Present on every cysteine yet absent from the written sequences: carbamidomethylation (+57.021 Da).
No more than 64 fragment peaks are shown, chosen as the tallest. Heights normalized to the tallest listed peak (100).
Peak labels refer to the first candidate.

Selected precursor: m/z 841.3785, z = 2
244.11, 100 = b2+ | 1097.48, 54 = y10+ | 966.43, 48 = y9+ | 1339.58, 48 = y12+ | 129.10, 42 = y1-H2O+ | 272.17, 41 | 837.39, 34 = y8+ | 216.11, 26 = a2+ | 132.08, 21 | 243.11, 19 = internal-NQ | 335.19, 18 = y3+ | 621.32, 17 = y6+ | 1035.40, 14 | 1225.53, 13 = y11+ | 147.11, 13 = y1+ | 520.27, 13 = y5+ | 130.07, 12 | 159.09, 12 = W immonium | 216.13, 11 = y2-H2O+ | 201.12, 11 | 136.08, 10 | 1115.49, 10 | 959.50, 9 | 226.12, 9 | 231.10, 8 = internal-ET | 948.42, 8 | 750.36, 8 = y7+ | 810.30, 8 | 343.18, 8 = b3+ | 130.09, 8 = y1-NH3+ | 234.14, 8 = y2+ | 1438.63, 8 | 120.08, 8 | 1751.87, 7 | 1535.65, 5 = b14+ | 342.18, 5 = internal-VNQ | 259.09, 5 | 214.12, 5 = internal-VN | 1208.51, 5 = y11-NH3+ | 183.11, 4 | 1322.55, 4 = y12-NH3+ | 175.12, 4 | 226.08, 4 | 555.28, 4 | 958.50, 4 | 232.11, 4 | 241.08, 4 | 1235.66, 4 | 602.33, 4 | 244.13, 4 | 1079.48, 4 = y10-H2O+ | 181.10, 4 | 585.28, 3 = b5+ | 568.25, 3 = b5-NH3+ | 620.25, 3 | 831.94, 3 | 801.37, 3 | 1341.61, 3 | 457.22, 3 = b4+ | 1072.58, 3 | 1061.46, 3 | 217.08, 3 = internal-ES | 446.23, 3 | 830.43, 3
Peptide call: GWVNQMESETGQTSK
Assignment confidence: high, 99%
Modified residues: none | Chemical formula: C69H108N20O27S | Calculated monoisotopic mass: 1680.7413 Da | Matched intensity: 69% | Backbone bonds with an ion: 12 of 14 | Residues whose order the peaks leave open: G1-W2, G11-Q12

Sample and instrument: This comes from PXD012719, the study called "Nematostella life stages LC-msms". The biological source of the sample is Nematostella vectensis. The digesting enzyme was trypsin. MS instrument: Q Exactive. The peak lists were processed by MaxQuant, which moves fragments of known charge to their 1+ m/z.